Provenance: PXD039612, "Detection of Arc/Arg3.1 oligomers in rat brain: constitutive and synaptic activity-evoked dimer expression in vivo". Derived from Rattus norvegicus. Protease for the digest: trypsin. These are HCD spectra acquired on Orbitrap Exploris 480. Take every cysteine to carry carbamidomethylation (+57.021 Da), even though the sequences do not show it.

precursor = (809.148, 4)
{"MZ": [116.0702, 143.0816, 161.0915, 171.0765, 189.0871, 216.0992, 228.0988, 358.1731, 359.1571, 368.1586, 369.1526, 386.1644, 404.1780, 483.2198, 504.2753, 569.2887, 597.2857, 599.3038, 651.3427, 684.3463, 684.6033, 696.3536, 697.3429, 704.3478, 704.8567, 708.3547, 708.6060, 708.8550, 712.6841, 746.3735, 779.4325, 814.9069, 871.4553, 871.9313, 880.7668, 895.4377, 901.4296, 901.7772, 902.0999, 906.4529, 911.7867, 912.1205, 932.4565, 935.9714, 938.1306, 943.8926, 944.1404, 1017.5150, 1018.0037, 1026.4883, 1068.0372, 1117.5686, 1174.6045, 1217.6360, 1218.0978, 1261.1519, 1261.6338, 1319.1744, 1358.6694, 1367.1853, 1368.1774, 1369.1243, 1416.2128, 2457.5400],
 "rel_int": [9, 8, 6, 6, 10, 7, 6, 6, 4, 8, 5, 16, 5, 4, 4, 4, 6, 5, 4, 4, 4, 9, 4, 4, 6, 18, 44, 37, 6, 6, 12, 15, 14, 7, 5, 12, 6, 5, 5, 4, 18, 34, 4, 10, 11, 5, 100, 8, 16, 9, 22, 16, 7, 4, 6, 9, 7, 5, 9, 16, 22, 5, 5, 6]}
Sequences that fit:
* STGGTPPDSSLVTYELHSRPEQDKFSQAAK	very high
Modifications: none
Monoisotopic mass: 3232.5636 Da
Explained intensity: 56%
Cleavages seen: 15 of 29
Species: Rattus norvegicus
Order not fixed by the main ion series: S1-T2, G3-T5, P7-D8, S10-L11, S18-D23, S26-K30
Annotated peaks: {"143.0816": "AA internal", "161.0915": "a2", "171.0765": "b2-H2O", "189.0871": "b2", "216.0992": "SQ internal", "228.0988": "b3-H2O", "358.1731": "SQAA internal", "386.1644": "b5-H2O", "404.1780": "b5", "483.2198": "b6-H2O", "504.2753": "y5", "597.2857": "PPDSSL internal", "599.3038": "PDSSLV internal", "651.3427": "y6", "746.3735": "y13^2", "779.4325": "y7", "814.9069": "y14^2", "871.4553": "y15^2", "871.9313": "b17^2", "911.7867": "y24^3", "912.1205": "y24^3 iso1", "935.9714": "y16^2", "944.1404": "y25^3", "1017.5150": "y17^2", "1068.0372": "y18^2", "1117.5686": "y19^2", "1217.6360": "y21^2", "1261.1519": "y22^2", "1358.6694": "y24-NH3^2", "1367.1853": "y24^2"}